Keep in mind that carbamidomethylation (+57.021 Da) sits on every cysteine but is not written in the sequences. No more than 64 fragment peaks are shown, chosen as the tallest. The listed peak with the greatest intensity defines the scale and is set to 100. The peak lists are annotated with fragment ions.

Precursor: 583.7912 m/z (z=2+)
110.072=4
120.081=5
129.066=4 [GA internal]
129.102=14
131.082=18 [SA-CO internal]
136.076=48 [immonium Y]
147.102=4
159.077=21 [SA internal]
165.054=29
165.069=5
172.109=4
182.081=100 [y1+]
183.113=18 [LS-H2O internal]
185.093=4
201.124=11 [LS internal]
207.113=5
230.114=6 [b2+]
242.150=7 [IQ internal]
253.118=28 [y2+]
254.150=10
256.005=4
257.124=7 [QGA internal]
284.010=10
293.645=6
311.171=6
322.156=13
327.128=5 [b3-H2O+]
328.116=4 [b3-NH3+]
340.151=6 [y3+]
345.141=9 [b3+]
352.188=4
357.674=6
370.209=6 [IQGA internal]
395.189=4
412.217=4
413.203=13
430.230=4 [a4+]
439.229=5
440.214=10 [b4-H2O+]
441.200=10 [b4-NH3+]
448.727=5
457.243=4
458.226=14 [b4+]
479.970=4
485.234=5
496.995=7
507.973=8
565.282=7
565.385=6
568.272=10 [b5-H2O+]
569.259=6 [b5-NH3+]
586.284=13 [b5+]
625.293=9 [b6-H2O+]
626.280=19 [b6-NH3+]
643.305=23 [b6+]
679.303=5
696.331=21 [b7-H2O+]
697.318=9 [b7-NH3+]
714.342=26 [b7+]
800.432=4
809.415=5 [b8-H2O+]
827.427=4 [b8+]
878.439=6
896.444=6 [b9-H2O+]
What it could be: {"QTDIQGALSAY": 0.99}
Mass error: +5.4 ppm
Intensity explained: 69%

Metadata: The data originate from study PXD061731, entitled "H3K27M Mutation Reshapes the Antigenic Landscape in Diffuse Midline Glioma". Derived from Homo sapiens. The sample: strain: BT245; material: cells; genotype: H3K27M mutant (parental); health: diffuse midline glioma, H3K27-altered; treatment: untreated; medium: tumour stem medium; extract: HLA class I immunoprecipitation (W6/32). There was no protease digestion in this experiment. Setup: Orbitrap Exploris 480, HCD.